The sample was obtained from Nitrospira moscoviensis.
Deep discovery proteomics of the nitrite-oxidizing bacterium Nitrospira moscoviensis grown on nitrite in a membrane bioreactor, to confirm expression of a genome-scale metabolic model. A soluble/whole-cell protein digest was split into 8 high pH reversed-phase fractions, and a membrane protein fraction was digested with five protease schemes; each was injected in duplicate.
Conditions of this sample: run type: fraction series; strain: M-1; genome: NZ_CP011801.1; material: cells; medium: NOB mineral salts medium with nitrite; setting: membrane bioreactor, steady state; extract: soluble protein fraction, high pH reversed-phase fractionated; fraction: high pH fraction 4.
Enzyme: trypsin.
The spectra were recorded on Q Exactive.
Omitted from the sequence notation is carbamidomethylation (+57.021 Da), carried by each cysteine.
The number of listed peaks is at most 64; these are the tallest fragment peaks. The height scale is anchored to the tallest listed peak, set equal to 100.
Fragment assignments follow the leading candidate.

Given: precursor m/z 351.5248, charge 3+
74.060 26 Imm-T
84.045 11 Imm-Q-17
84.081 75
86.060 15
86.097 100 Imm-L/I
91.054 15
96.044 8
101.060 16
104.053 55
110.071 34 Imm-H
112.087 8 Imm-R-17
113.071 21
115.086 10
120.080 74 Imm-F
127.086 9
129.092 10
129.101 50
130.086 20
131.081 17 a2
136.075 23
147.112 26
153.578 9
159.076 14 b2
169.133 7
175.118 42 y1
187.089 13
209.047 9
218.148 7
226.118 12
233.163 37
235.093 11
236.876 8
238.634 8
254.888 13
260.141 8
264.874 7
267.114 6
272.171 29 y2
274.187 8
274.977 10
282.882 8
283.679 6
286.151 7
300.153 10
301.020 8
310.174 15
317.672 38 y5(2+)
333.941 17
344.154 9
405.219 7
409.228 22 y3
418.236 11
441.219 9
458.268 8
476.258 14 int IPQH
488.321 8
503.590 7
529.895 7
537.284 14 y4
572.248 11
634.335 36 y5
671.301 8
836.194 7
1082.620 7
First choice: GTFIPQHPR
How sure: 98%
Other contenders: -
PTMs: none
Formula: C48H73N15O12
Error: -3.5 ppm
Matched intensity: 41%
Bond coverage: 6 of 8
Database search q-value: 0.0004
Organism: Nitrospira moscoviensis
Observed mass: 1051.553 Da